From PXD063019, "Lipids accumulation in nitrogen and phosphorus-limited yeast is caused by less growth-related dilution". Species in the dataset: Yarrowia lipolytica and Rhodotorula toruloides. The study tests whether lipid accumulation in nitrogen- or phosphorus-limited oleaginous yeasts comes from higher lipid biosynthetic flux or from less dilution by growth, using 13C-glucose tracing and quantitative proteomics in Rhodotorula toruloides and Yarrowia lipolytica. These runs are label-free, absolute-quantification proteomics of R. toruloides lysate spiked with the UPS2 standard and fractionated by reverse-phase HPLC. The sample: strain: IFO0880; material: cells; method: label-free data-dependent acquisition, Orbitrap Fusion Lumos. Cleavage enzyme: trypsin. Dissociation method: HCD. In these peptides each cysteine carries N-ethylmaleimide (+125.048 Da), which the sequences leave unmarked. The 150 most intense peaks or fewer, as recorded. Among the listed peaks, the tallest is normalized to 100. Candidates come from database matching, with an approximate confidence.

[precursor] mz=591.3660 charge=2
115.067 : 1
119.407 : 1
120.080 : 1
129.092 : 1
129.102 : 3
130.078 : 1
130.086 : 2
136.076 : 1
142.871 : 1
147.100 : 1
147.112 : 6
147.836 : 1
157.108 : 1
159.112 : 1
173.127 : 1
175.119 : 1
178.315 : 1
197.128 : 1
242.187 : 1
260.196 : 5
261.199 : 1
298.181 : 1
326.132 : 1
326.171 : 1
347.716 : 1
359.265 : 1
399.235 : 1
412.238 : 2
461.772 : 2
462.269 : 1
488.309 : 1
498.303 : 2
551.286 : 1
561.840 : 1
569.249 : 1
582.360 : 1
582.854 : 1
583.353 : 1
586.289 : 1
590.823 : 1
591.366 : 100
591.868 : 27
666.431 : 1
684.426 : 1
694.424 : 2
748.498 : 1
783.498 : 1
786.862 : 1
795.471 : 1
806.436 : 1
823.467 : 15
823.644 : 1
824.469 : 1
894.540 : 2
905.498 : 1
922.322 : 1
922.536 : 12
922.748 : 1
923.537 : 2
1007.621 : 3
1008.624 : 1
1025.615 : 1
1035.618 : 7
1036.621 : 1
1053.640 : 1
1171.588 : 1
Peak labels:
precursor^2+ 591.366
precursor^2+ iso1 591.868
b7 823.467
b8 922.536
b9 1035.618
y1 147.112
y2 260.196
y1-18 129.102
y9-18 1007.621
b6 694.424
b4 498.303
b7^2+ 412.238
b8 iso1 923.537
a8 894.540
y1-17 130.086
b8^2+ 461.772
y3 359.265
b7 iso1 824.469
b9 iso1 1036.621
b5^2+ 298.181
precursor-17^2+ 582.854
b3 399.235
a7 795.471
precursor-18^2+ 582.360
b7-17 806.436
y2-18 242.187
int(EVP) 326.171
b6^2+ 347.716
y6 684.426
y9 1025.615
precursor-17^2+ iso1 583.353
y4 488.309
a6 666.431
y7 783.498
y9-18 iso1 1008.624
y2 iso1 261.199
int(VP) 197.128
Call: RIEVPVEVIK
Chance of being right: 99%
PTMs: none; Mass error: -0.4 ppm; Intensity explained: 96%; Neutral mass: 1180.717 Da